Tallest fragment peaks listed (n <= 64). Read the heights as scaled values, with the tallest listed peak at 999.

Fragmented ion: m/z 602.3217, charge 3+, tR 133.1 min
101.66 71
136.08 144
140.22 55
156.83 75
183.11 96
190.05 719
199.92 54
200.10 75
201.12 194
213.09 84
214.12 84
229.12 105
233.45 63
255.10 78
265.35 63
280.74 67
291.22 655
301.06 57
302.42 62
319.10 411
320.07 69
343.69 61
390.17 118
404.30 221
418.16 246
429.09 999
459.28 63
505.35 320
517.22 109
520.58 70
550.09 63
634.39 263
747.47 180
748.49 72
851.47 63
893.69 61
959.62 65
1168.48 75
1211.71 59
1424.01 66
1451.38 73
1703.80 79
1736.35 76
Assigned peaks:
291.22: y1
404.30: y2
505.35: y3
634.39: y4
747.47: y5
190.05: b1
319.10: b2
418.16: b3
390.17: a3
200.10: internal AQ
201.12: internal EV-CO
214.12: internal AAA
229.12: internal EV
Candidate: (+42.01)-M(+15.99)EVVEAAAAQLETLK(+144.10)
Chance of being right: 99%
Runners-up: none found
PTMs: acetylation on the N-terminus, oxidation on M1 and an iTRAQ 4-plex tag on K15
Formula: C75[13C]3H133N18[15N]O27S
Calculated mass: 1803.9410 Da
Intensity explained: 54%
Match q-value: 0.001
Observed mass: 1803.943 Da
Order not shown by the fragments: V4-Q10

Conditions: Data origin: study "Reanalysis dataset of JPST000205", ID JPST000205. This one is from Homo sapiens. The sample: strain: HCT116; material: cells; health: colorectal cancer; itraq mix: metastatic clone (116, 117) vs non-metastatic parent clone (114, 115). enzyme=trypsin. Acquisition instrument: LTQ Orbitrap Velos.